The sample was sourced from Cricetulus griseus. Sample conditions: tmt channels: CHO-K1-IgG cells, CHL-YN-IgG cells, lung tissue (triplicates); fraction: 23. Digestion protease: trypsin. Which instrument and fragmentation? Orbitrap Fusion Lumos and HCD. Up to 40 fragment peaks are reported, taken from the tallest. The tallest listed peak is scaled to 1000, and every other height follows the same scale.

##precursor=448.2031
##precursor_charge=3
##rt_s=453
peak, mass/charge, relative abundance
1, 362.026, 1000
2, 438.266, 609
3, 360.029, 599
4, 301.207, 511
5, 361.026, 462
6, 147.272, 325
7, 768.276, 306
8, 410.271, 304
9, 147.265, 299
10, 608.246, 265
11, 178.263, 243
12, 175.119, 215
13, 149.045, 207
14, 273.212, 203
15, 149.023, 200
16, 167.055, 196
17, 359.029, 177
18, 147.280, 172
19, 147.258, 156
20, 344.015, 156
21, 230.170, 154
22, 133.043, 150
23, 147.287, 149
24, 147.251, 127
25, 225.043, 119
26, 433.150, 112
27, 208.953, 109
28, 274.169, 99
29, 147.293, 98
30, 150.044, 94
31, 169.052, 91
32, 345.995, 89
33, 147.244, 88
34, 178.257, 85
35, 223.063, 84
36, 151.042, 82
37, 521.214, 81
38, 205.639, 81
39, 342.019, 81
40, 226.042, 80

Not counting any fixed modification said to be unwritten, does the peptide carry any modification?
The answer is yes: a TMT 6/10/11-plex tag on the N-terminus, carbamidomethylation on C4 and carbamidomethylation on C7.

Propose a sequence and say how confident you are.
(tmt)-AHHC(cam)SAC(cam)DR (prob. 0.99)

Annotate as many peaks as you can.
133.043 Imm-C(cam), 175.119 y1, 230.170 whole tag, 273.212 a1, 301.207 b1, 410.271 a2, 433.150 y3-NH3, 438.266 b2, 521.214 y4, 608.246 y5, 768.276 y6

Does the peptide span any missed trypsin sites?
No site was missed.

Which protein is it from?
Palmitoyltransferase (Zdhhc20, A0A8C2M959), residues 148 to 156.